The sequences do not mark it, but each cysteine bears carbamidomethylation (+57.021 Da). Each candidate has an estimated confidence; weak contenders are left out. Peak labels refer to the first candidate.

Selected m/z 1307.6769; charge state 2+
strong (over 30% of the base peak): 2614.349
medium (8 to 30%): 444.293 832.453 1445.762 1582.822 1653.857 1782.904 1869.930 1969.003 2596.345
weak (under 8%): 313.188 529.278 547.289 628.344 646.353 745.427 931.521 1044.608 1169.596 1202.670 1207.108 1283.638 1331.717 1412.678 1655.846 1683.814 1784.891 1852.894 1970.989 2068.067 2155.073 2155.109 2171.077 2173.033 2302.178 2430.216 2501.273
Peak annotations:
m/z 313.188: b3
m/z 444.293: y4
m/z 529.278: b5-H2O
m/z 547.289: b5
m/z 628.344: b6-H2O
m/z 646.353: b6
m/z 745.427: b7
m/z 832.453: b8
m/z 931.521: y9
m/z 1044.608: y10
m/z 1169.596: b11
m/z 1202.670: y12
m/z 1207.108: y23-NH3++
m/z 1283.638: b12
m/z 1331.717: y13
m/z 1412.678: b13
m/z 1445.762: y14
m/z 1582.822: y15
m/z 1653.857: y16
m/z 1655.846: a16
m/z 1683.814: b16
m/z 1782.904: b17
m/z 1852.894: b18-NH3
m/z 1869.930: b18
m/z 1969.003: b19
m/z 2068.067: y20
m/z 2155.109: y21
m/z 2171.077: b21
m/z 2302.178: y22
m/z 2430.216: y23
m/z 2501.273: y24
m/z 2614.349: parent
Best match: IAQFSVVSEAHNEGTIVSVSDGVIR
Confidence: 99%
Could also be: none
Molecular formula: C113H184N32O39; Calculated mass: 2613.3398 Da; Share of listed intensity explained: 94%; Bond coverage: 19 of 24; Taxon: Enterobacter cloacae; Order taken from the database: G14-T15, S20-D21, G22-R25

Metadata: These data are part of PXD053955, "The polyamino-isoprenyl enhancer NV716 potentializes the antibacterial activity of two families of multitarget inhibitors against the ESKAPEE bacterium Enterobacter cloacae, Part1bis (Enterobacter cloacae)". The sample derives from Enterobacter cloacae. The sample: strain: ATCC 23355; material: cell lysate; extract: streptavidin enrichment of click-labelled proteins. Digestion protease: trypsin. These spectra were measured on Q Exactive Plus. Note that fragments of known charge are reported as if singly charged.